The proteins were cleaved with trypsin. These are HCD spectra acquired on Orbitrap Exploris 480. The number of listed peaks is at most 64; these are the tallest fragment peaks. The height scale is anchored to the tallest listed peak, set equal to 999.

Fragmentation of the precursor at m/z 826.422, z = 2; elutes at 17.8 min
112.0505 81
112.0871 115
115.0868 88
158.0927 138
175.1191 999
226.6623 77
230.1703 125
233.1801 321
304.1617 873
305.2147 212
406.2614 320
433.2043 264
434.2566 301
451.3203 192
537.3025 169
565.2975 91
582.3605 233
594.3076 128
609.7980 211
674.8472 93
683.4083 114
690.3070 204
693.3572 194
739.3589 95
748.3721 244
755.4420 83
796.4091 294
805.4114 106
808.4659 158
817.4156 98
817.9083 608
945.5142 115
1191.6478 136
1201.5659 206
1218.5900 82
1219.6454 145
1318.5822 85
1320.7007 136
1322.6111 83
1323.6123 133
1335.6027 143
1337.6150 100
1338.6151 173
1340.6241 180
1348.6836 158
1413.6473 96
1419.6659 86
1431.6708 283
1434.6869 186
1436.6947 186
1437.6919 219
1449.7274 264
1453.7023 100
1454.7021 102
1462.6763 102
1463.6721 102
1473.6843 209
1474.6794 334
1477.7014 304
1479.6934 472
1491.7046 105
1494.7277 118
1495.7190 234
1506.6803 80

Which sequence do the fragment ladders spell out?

Precursor at m/z 826.422 and 2+, hence neutral mass 1650.829 Da.

y series, read from the C-terminus, starting from water plus a proton (19.018):
y1 175.1191: +156.1013 = R
y2 304.1617: +129.0426 = E
y3 433.2043: +129.0426 = E
y5 690.3070: +257.1027 = perhaps A + W, or E + Q (order unknown)
y(n) 1218.5900: +528.2830 = a gap of unknown composition
Subtracting the last y ion from MH+: 433.25 = E with the terminal +304.21

b series, reading in from the N-terminus, initial value a proton (1.007):
b1 434.2566: +433.2493 = E with the terminal +304.21
b2 565.2975: +131.0409 = M
b3 693.3572: +128.0597 = Q
b(n) 1219.6454: +526.2882 = a gap of unknown composition
b(n) 1348.6836: +129.0382 = E
Going from the last b ion to the whole peptide (MH+ minus water): 285.14 = perhaps E + R, or V + W (order unknown)

Joining the ladders at b 693.3572 and y 690.3070: 269.18 = perhaps L/I + R (order unknown)

Sequence with mass gaps: (tmtpro)-EMQ<gap 269.18><gap 257.1027>EER.

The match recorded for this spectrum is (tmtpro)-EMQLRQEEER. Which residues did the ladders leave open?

LR accounts for the 269.18 gap (calc. 269.185).
QE accounts for the 257.1027 gap (calc. 257.101).
Calculated mass 1650.832 Da; observed 1650.829 Da.

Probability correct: 99%
Labelled peaks: 175.1191 (y1); 304.1617 (y2); 433.2043 (y3); 690.3070 (y5); 1218.5900 (y9); 609.7980 (y9²⁺); 434.2566 (b1); 565.2975 (b2); 693.3572 (b3); 1219.6454 (b7); 1348.6836 (b8); 674.8472 (b8²⁺); 158.0927 (y1-NH3); 1201.5659 (y9-NH3); 945.5142 (b5-NH3); 406.2614 (a1); 537.3025 (a2); 1191.6478 (a7); 817.4156 (precursor-H2O²⁺); 817.9083 (precursor-NH3²⁺); 112.0871 (immonium R-NH3); 305.2147 (cleaved tag)